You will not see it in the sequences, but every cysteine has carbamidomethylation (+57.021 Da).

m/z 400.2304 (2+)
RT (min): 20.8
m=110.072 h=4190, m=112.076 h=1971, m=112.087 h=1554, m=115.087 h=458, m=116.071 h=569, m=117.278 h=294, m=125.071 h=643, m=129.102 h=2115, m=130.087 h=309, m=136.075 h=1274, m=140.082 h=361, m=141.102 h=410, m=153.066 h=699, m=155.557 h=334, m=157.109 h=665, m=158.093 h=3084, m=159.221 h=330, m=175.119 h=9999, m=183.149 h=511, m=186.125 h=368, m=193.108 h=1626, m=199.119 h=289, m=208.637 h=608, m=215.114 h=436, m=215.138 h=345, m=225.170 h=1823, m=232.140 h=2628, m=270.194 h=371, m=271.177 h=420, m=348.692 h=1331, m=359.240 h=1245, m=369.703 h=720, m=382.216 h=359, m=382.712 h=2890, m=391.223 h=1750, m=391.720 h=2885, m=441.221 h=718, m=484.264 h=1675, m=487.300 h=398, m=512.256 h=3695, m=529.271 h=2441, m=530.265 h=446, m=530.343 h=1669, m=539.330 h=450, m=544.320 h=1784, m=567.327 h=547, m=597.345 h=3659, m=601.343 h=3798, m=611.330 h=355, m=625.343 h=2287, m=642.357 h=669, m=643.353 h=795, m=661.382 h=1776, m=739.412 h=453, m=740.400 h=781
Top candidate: (ac)-RGGQALR
Match probability: 0.80
Fragment matches: 112.087 is Imm-R-NH3 | 157.109 is y1-H2O | 158.093 is y1-NH3 | 175.119 is y1 | 199.119 is b1 | 270.194 is y2-H2O | 271.177 is y2-NH3 | 359.240 is y3 | 391.223 is precursor-H2O++ | 391.720 is precursor-NH3++ | 441.221 is b4 | 484.264 is a5 | 487.300 is y4 | 512.256 is b5 | 544.320 is y5 | 597.345 is a6 | 601.343 is y6 | 625.343 is b6

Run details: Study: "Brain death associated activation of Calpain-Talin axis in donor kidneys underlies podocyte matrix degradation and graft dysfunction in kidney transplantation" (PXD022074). In terms of species, the sample is from Homo sapiens. The sample: run type: fraction series; material: kidney cortex biopsy, pooled; fraction: gel slice 18. Protease for the digest: trypsin. These spectra were measured on Q Exactive HF.